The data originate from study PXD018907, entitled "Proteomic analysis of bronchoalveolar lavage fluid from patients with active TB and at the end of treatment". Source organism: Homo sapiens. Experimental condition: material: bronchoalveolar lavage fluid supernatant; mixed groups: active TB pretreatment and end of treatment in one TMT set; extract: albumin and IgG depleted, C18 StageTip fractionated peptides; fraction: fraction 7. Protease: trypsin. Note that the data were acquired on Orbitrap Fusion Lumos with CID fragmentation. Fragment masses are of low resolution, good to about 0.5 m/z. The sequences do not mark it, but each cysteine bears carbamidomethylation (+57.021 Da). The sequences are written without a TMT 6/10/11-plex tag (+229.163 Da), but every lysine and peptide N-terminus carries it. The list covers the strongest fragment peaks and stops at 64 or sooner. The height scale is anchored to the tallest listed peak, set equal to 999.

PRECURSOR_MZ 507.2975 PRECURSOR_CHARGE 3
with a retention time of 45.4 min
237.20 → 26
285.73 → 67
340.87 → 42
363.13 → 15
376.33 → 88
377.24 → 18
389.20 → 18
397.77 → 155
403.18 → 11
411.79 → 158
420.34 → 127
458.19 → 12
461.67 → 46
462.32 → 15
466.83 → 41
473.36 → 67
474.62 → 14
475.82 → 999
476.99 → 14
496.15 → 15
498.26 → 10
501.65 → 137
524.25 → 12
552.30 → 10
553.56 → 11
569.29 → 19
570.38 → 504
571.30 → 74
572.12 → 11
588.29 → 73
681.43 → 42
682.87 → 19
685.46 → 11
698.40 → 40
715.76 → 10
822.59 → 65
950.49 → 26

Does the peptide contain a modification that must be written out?
No.

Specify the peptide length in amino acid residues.
9 residues long.

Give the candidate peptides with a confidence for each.
FPNPHQPPK, 0.99

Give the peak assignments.
y2^2 237.20, y3^2 285.73, y4-18^2 340.87, y1 376.33, b5^2 411.79, y2 473.36, b6^2 475.82, prec-18^3 501.65, y3 570.38, b3 588.29, y4-17 681.43, y4 698.40, b5 822.59, b6 950.49

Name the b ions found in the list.
b3, b5 and b6.

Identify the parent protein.
Mucin-7 (MUC7, Q8TAX7), residues 84 to 92.

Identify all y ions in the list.
y1, y2, y3 and y4.

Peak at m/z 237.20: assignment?
The ion y2^2 gives the peak at m/z 237.20; it corresponds to the last 2 residues (PK), charge 2+.